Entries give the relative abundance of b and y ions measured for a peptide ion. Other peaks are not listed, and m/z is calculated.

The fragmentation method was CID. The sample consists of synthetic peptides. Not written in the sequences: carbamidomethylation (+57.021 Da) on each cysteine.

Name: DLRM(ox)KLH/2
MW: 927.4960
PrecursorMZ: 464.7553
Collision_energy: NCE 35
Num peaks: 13
156.0768 40 y1
229.1183 4 b2
269.1608 12 y2
385.2194 8 b3
387.2206 10 b6 2+
397.2558 5 y3
407.2418 100 y6 2+
532.2548 5 b4
544.2912 4 y4
660.3497 11 b5
700.3923 4 y5
773.4338 38 b6
813.4764 1 y6

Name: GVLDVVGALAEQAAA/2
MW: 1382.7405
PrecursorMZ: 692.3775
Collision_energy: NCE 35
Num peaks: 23
232.1292 2 y3
270.1812 2 b3
360.1878 6 y4
385.2082 7 b4
484.2766 32 b5
489.2303 12 y5
560.2675 36 y6
583.3450 88 b6
640.3665 30 b7
673.3515 56 y7
711.4036 76 b8
744.3887 6 y8
801.4101 100 y9
824.4876 61 b9
895.5247 25 b10
900.4785 44 y10
999.5469 12 y11
1024.5674 12 b11
1114.5739 5 y12
1152.6259 12 b12
1223.6631 21 b13
1227.6580 1 y13
1294.7002 1 b14

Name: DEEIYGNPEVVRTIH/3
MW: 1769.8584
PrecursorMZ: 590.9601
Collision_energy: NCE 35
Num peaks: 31
245.0768 13 b2
269.1608 1 y2
313.1927 1 y5 2+
362.7269 1 y6 2+
370.2085 1 y3
374.1194 29 b3
427.2481 1 y7 2+
475.7745 10 y8 2+
487.2035 27 b4
526.3096 3 y4
532.7960 7 y9 2+
561.3067 72 y10 2+
625.3780 1 y5
642.8384 100 y11 2+
650.2668 11 b5
699.3804 67 y12 2+
701.3359 1 b12 2+
707.2883 3 b6
724.4464 1 y6
763.9017 72 y13 2+
808.4017 2 b14 2+
821.3312 1 b7
828.4230 1 y14 2+
853.4890 1 y7
918.3840 1 b8
950.5418 1 y8
1047.4265 1 b9
1064.5847 1 y9
1121.6062 1 y10
1146.4950 1 b10
1502.7122 1 b13